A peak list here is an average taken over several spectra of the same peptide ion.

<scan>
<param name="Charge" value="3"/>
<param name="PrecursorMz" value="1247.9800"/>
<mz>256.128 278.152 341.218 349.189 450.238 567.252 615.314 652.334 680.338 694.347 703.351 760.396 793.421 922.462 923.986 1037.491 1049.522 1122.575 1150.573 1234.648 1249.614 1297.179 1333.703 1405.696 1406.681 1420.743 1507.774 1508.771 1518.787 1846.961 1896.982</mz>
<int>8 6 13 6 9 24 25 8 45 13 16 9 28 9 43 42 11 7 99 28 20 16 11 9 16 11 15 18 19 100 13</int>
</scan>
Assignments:
internal PTG	256.128
y2	278.152
y3	349.189
y4	450.238
b6	567.252
b12-H2O²⁺	615.314
a7	652.334
b7	680.338
b14-H2O²⁺	694.347
b14²⁺	703.351
b8	793.421
b9	922.462
y17²⁺	923.986
b10	1037.491
y9	1049.522
a11	1122.575
b11	1150.573
y11	1234.648
y12	1333.703
b14	1405.696
y13	1420.743
y14	1507.774
y14 M+1	1508.771
b15	1518.787
y17	1846.961
Ranked matches: {"GEATAHLIEDIPTGIYTIPEISSVGKTEQQLTAMK": "99%"}
Formula: C164H269N41O56S
Calculated monoisotopic mass: 3740.9183 Da
Matched intensity: 87%
Bonds covered: 17 of 34
Protein match: Soluble pyridine nucleotide transhydrogenase (sthA, P27306)
Location: 336-370
Order not shown by the fragments: G1-H6, P12-G14, Y16-I18, P19-I21, G25-K26, T27-L31, M34-K35

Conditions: The sample analysed here came from Escherichia coli. For these spectra the fragmentation method was HCD.